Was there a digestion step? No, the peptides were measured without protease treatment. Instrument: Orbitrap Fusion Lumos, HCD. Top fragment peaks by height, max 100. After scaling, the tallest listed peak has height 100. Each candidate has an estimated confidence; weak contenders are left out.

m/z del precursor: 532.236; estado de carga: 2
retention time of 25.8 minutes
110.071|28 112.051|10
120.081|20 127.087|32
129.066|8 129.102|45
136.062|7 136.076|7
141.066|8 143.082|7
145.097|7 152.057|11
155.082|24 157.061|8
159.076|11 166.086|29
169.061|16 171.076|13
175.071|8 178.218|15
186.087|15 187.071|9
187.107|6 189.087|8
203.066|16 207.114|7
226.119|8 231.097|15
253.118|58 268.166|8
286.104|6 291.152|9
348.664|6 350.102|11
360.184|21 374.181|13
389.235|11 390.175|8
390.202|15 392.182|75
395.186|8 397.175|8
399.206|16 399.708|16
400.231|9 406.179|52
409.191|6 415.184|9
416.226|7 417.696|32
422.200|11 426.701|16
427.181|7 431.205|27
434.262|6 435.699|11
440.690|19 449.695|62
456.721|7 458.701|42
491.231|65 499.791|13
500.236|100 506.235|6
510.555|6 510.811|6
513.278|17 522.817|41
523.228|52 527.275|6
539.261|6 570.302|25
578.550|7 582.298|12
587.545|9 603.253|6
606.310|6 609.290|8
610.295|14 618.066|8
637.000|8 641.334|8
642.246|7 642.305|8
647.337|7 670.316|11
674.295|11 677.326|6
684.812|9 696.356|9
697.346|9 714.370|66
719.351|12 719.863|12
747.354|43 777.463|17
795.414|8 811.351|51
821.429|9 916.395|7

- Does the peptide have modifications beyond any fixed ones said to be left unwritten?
  Yes, the peptide has oxidation on M3.

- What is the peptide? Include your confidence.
  SDM[Oxidation]PRAHSF
Assignment confidence: 99%

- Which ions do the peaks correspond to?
  Imm-H	110.071
Imm-F	120.081
y1	166.086
a2	175.071
b2	203.066
y2	253.118
b3-CH4SO	286.104
b3	350.102
y3	390.175
b7-H2O++	397.175
y7-CH4SO++	399.206
y7-CH4SO++ 13C	399.708
b7++	406.179
y7-H2O++	422.200
y7++	431.205
b8-H2O++	440.690
b8++	449.695
precursor-CH4SO++	500.236
precursor-H2O++	523.228
b5-CH4SO	539.261
b5	603.253
b6-CH4SO	610.295
b6	674.295
y6-H2O	696.356
y6-NH3	697.346
y6	714.370
b7-CH4SO	747.354
b7	811.351

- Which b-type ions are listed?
  b2, b3, b5, b6, b7 and b8.